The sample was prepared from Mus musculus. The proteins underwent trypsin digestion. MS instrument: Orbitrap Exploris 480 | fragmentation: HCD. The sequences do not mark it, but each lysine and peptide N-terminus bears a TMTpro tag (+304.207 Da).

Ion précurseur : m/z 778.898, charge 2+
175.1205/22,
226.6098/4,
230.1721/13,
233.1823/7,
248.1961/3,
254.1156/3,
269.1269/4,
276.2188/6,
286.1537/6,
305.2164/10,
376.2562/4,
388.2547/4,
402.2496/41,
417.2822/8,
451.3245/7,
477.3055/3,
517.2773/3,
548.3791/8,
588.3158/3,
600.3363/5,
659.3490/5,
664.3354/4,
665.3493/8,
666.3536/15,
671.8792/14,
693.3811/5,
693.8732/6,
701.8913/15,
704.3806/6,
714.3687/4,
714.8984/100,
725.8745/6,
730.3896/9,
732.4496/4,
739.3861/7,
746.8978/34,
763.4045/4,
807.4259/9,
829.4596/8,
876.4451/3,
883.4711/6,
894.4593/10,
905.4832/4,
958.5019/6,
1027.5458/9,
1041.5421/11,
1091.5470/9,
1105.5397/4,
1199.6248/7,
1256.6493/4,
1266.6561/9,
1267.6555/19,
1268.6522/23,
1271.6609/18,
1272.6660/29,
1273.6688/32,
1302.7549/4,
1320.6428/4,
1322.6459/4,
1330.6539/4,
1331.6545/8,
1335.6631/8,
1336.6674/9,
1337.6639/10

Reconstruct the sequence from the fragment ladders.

The neutral mass is 1555.781 Da for the 2+ precursor at m/z 778.898.

y series, C-terminal residue first, counted from water plus a proton (19.018):
y1 175.1205: +156.1027 = R
y3 402.2496: +227.1291 = a gap (could be A + R, or L/I + N, or Q + V, in either order)
y4 517.2773: +115.0277 = D
y5 588.3158: +71.0385 = A
y6 659.3490: +71.0332 = A
y7 730.3896: +71.0406 = A
y8 829.4596: +99.0700 = V
y9 958.5019: +129.0423 = E
y10 1105.5397: +147.0378 = M(+15.99)
Remainder from the last y ion to MH+: 451.25 = M(+15.99) with the terminal +304.21

These steps get as far as M[Oxidation]M[Oxidation]EVAAAD[gap 227.1291]R, leaving the gaps open.

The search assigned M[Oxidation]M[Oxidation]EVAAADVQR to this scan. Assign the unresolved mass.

VQ accounts for the 227.1291 gap (calc. 227.127).
Total: 1555.766 Da calculated, 1555.781 Da from the precursor.

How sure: 0.99
Fragment matches: y1 +R (175.12); y3 +VQ (402.25); y4 +D (517.28); y5 +A (588.32); y6 +A (659.35); y7 +A (730.39); y8 +V (829.46); y9 +E (958.50); y10 +M[Oxidation] (1105.54); y2-NH3 (286.15); y10-CH4SO (1041.54); b3-CH4SO (664.34); b4-CH4SO (763.40); b6-CH4SO (905.48); b8-CH4SO (1091.55); p-CH4SO²⁺ (746.90); whole tag (305.22)